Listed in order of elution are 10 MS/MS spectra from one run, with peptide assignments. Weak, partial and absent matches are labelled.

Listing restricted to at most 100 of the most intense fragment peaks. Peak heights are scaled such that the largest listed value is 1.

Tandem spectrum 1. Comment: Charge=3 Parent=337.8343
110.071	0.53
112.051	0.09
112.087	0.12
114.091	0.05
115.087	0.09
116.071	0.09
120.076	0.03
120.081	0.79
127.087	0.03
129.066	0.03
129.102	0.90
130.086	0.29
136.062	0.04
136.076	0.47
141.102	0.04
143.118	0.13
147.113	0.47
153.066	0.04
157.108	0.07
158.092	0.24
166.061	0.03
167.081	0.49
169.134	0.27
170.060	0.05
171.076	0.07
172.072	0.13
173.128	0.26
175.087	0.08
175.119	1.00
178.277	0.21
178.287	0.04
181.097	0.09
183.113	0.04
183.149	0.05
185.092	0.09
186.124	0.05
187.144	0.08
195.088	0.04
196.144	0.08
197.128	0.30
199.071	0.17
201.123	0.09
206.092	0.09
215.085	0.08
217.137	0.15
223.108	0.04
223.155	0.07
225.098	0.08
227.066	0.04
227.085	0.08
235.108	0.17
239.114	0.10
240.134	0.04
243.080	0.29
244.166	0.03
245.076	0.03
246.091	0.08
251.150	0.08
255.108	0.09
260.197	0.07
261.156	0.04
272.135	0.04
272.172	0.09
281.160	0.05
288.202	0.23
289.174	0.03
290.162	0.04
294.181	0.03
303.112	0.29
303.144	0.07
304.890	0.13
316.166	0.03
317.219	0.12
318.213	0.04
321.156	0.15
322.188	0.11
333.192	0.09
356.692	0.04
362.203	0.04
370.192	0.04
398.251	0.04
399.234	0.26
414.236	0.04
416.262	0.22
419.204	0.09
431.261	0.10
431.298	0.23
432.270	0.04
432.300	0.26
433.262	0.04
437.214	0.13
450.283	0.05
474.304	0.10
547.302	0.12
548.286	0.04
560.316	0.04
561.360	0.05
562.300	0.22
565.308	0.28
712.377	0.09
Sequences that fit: none found
Neutral mass: 1010.481 Da

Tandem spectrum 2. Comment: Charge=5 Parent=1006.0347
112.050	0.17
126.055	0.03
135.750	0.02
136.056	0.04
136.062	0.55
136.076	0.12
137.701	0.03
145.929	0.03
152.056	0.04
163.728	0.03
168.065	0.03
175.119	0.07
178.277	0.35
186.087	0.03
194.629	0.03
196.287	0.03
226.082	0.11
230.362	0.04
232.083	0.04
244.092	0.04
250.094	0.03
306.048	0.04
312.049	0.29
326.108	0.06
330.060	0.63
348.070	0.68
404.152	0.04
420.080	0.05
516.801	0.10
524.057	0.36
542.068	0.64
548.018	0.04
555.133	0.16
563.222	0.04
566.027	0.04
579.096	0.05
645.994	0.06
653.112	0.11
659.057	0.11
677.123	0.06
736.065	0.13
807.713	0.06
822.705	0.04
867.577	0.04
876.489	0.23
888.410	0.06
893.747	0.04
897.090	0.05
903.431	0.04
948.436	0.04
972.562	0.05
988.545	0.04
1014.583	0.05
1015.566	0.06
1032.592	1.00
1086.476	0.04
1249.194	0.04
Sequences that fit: no reliable match
Neutral mass: 5025.137 Da

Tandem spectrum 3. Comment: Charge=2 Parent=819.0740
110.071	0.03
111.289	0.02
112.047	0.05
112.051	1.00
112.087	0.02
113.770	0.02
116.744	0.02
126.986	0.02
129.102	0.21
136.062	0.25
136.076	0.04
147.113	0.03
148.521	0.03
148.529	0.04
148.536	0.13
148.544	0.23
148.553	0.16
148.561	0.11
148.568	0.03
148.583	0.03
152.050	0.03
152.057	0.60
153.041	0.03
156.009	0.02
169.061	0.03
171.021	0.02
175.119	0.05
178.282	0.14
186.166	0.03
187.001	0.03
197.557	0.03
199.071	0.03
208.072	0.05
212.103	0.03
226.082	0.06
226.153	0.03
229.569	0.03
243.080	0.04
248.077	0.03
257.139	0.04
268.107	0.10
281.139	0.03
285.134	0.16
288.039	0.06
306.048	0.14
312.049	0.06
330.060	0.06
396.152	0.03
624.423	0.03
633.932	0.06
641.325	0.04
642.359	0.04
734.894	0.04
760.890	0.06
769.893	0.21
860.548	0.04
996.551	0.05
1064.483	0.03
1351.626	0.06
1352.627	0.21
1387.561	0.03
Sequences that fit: unassigned
Neutral mass: 1636.133 Da

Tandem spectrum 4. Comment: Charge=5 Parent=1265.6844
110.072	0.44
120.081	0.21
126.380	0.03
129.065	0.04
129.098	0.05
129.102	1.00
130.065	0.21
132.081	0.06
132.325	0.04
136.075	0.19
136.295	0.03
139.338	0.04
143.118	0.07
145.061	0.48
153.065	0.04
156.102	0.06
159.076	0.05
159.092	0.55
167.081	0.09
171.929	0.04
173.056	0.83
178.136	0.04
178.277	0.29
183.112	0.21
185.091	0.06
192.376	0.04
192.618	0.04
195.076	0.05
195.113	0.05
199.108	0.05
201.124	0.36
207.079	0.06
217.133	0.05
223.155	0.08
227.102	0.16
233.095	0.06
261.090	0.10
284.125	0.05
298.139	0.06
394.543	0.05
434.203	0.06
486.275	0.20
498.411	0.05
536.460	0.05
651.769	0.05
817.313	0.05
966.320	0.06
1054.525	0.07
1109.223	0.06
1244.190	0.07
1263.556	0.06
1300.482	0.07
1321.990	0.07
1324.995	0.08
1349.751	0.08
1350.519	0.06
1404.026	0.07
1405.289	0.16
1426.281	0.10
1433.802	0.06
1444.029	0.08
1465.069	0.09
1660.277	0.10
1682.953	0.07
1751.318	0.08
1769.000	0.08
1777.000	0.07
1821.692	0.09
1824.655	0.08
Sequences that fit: no reliable match
Neutral mass: 6323.386 Da

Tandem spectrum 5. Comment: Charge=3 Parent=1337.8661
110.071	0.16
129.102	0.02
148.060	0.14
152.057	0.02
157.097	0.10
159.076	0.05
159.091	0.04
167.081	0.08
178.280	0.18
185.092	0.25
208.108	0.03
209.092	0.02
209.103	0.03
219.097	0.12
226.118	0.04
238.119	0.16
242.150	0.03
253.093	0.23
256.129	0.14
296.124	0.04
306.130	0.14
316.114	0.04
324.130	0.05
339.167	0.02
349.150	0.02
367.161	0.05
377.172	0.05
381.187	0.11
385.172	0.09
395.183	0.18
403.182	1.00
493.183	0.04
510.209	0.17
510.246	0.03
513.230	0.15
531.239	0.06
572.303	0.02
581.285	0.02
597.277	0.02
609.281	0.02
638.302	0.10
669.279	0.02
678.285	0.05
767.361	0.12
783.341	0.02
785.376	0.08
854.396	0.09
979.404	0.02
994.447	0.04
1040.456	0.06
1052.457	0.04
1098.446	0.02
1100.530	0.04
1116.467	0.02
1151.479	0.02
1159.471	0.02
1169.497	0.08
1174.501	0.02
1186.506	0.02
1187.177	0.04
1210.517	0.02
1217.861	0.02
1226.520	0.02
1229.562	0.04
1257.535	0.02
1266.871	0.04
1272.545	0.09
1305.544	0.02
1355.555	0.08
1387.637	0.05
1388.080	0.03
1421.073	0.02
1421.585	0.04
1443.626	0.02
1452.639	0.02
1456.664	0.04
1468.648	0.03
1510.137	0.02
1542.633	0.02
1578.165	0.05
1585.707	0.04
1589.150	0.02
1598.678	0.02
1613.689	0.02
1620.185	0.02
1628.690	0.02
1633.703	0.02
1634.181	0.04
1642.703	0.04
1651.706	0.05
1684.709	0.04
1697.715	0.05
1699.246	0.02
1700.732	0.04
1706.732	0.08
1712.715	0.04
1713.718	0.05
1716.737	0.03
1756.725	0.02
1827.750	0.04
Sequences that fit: unidentified
Neutral mass: 4010.576 Da

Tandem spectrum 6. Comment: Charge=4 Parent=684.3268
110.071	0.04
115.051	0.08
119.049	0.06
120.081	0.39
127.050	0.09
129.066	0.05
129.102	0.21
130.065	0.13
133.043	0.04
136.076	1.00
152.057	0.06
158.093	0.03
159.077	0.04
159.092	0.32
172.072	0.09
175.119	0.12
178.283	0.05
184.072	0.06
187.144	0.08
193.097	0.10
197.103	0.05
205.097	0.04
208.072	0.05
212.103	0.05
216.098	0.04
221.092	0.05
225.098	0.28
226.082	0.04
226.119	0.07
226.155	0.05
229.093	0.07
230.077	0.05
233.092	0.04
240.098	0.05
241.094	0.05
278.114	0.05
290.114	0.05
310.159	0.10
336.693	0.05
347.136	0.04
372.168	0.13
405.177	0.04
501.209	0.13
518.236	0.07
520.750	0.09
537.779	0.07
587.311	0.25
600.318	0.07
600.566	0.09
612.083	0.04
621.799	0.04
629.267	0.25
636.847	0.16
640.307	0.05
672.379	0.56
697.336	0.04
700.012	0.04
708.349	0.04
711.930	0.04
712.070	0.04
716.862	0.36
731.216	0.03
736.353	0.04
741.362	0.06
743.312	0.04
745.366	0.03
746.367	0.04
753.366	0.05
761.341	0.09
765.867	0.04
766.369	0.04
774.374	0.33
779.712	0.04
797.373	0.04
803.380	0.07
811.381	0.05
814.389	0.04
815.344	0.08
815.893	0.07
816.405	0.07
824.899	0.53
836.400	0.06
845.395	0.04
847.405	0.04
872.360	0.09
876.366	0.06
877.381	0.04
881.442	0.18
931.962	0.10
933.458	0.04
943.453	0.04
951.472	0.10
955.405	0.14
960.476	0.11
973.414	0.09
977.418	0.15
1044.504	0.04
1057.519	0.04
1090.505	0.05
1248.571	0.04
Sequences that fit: unassigned
Neutral mass: 2733.278 Da

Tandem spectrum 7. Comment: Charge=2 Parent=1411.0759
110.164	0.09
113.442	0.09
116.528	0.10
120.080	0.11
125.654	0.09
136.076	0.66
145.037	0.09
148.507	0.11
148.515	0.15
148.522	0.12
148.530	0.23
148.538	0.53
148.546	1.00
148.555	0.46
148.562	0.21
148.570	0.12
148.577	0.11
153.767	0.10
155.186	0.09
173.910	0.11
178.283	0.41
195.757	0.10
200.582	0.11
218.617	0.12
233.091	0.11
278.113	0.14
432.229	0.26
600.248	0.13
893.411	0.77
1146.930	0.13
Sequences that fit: no peptide assigned
Neutral mass: 2820.137 Da

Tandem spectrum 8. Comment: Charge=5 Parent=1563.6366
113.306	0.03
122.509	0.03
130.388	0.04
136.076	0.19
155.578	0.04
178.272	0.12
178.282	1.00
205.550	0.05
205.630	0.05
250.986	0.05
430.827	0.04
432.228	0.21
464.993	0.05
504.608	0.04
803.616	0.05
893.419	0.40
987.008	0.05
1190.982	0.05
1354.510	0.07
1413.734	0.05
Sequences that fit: unknown
Neutral mass: 7813.147 Da

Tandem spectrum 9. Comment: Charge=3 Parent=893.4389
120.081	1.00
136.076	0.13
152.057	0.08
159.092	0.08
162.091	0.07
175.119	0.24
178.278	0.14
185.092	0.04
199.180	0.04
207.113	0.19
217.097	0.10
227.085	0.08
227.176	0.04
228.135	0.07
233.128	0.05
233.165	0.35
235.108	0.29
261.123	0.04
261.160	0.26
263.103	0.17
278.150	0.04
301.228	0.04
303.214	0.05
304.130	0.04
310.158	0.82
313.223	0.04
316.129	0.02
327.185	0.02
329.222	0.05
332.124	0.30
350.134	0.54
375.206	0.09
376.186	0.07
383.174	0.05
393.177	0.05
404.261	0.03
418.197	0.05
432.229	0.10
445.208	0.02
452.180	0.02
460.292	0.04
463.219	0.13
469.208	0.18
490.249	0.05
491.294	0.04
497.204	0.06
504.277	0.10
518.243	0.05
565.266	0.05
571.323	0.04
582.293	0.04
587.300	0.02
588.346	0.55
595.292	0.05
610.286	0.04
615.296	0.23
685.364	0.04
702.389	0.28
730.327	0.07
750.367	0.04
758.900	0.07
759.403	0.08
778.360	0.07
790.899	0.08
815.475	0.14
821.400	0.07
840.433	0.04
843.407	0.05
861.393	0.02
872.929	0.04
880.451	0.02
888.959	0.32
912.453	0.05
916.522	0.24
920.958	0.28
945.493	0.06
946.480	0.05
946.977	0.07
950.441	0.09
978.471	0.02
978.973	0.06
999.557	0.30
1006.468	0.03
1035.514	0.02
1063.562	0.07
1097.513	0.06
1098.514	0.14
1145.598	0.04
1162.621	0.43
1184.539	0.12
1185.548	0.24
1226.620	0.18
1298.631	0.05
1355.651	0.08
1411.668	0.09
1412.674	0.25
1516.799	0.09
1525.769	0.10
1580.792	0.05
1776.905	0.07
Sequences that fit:
- LDSHLENESKLNLSQDQPPGDSVR [0.80]
Neutral mass: 2677.295 Da
Fragment matches:
* 175.12 = y1
* 790.90 = b14(2+)
* 1098.51 = y10
* 1185.55 = y11
* 1298.63 = y12
* 1412.67 = y13
* 1525.77 = y14
* 1580.79 = b14
Apparently also in the isolation window: LFIGGLSFETTDESLR (2+), giving b2 261.16, y4 504.28, y7 821.40, y8 950.44, y9 1097.51, y10 1184.54, y13 1411.67

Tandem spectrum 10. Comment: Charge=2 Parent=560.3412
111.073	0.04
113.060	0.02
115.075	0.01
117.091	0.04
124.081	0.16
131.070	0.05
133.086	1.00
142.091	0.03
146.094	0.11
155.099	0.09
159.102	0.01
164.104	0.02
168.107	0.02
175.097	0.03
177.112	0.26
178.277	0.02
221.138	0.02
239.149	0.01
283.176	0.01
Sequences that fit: unidentified
Neutral mass: 1118.668 Da

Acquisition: This one is from Mus musculus. Digestion of the proteins employed trypsin. Data were collected with HCD fragmentation on LTQ Orbitrap.